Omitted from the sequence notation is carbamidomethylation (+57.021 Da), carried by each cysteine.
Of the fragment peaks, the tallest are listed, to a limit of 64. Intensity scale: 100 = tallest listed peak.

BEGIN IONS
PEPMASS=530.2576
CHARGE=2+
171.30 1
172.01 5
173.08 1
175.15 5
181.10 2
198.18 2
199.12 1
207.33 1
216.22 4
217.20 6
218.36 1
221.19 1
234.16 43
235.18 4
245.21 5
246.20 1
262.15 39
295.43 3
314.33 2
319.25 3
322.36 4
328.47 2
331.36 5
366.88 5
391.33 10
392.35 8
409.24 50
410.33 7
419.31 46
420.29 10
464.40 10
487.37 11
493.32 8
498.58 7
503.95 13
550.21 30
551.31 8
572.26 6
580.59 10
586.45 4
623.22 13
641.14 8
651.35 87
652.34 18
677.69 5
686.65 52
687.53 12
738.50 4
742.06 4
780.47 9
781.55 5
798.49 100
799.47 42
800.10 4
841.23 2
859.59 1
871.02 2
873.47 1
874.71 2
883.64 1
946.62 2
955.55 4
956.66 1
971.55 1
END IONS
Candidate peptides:
#1 NFFTMPFR (0.99)
Modifications: none
Chemical formula: C51H70N12O11S
Calculated mass: 1058.5008 Da
Matched intensity: 71%
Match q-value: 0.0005
From protein: ATP-dependent RNA helicase TDRD9 (Tdrd9, Q14BI7)
Annotation:
m/z 175.15: y1
m/z 234.16: a2
m/z 245.21: b2-17
m/z 262.15: b2
m/z 322.36: y2
m/z 409.24: b3
m/z 410.33: b3+i
m/z 419.31: y3
m/z 420.29: y3+i
m/z 464.40: y7-18(2+)
m/z 493.32: b4-17
m/z 550.21: y4
m/z 551.31: y4+i
m/z 623.22: b5-18
m/z 651.35: y5
m/z 652.34: y5+i
m/z 738.50: b6
m/z 780.47: y6-18
m/z 781.55: y6-18+i
m/z 798.49: y6
m/z 799.47: y6+i

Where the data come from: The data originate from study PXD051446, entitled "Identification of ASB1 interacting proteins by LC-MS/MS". Material from Mus musculus was analysed. Conditions of this sample: material: testis; treatment: anti-ASB1 immunoprecipitation; extract: immunoprecipitate, in-gel tryptic digest. Peptides were generated by digestion with trypsin. Recorded on LTQ Orbitrap Velos. Low-resolution MS/MS; allow 0.5 m/z on fragment masses.